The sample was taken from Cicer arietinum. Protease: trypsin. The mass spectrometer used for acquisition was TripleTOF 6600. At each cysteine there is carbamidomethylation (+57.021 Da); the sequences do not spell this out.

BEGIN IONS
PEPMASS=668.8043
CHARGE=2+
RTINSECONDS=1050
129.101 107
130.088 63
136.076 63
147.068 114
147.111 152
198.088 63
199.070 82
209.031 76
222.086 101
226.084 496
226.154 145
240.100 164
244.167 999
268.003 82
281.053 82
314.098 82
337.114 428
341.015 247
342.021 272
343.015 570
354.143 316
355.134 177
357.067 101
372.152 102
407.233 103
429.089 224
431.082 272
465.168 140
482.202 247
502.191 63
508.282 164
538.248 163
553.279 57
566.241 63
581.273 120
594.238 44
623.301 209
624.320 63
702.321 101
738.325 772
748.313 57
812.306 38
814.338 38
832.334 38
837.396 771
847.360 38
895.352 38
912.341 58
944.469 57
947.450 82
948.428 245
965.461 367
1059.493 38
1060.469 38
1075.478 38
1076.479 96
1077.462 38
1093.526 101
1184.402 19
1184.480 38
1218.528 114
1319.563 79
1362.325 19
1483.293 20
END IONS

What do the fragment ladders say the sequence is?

Precursor: m/z 668.8043; charge: 2+; neutral mass: 1335.594 Da.

y-ion series, C-terminus onward, starting at 19.018 (water plus a proton):
y1 147.111: +128.093 = K
y2 244.167: +97.056 = P
y3 407.233: +163.066 = Y
y4 508.282: +101.049 = T
y5 623.301: +115.019 = D
y6 738.325: +115.024 = D
y7 837.396: +99.071 = V
y8 965.461: +128.065 = Q
y9 1093.526: +128.065 = Q
Last y ion to whole peptide (MH+): 243.08 = a gap that could be D + Q, or E + N

That gives {243.08}QQVDDTYPK; these steps do not settle the rest.

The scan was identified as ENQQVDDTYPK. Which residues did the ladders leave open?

EN weighs 243.086, for the gap of 243.08.
Calculated mass 1335.594 Da; observed 1335.594 Da.

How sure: high
Fragment ions: 147.111 = y1 | 244.167 = y2 | 407.233 = y3 | 508.282 = y4 | 623.301 = y5 | 738.325 = y6 | 837.396 = y7 | 965.461 = y8 | 1093.526 = y9 | 372.152 = b3 | 129.101 = y1-H2O | 130.088 = y1-NH3 | 226.154 = y2-H2O | 947.450 = y8-H2O | 948.428 = y8-NH3 | 1076.479 = y9-NH3 | 538.248 = y9-H2O++ | 226.084 = b2-H2O | 354.143 = b3-H2O | 482.202 = b4-H2O | 581.273 = b5-H2O | 812.306 = b7-NH3 | 136.076 = immonium Y